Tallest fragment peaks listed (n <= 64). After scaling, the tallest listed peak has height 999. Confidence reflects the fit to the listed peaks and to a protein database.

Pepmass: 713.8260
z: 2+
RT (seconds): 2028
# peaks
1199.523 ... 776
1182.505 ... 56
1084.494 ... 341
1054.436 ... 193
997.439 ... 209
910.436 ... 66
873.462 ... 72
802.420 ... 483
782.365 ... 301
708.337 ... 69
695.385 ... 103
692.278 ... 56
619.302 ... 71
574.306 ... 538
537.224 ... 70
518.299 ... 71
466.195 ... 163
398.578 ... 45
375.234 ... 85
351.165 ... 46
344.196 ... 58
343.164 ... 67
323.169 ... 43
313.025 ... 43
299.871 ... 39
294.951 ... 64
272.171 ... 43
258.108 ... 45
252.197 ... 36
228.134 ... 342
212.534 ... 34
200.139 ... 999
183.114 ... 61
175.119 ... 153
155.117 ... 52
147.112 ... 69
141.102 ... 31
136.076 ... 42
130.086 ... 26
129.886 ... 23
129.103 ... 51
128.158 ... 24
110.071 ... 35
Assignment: NIDSSQYEDSLR 0.99
PTMs: none | Chemical formula: C58H91N17O25 | Calculated mass: 1425.6372 Da | Matched intensity: 59% | Backbone bonds with an ion: 8 of 11 | Taxon: Homo sapiens | Neutral mass: 1425.637 Da
Peak identities:
mz,ion
200.139,a2
1199.523,y10
228.134,b2
1084.494,y9
782.365,y6
997.439,y8
466.195,int. SSQY
175.119,y1
375.234,y3
619.302,y5
343.164,b3
910.436,y7
1182.505,y10-NH3
136.076,Y immonium

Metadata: Sample from Homo sapiens. Fragmentation method: HCD.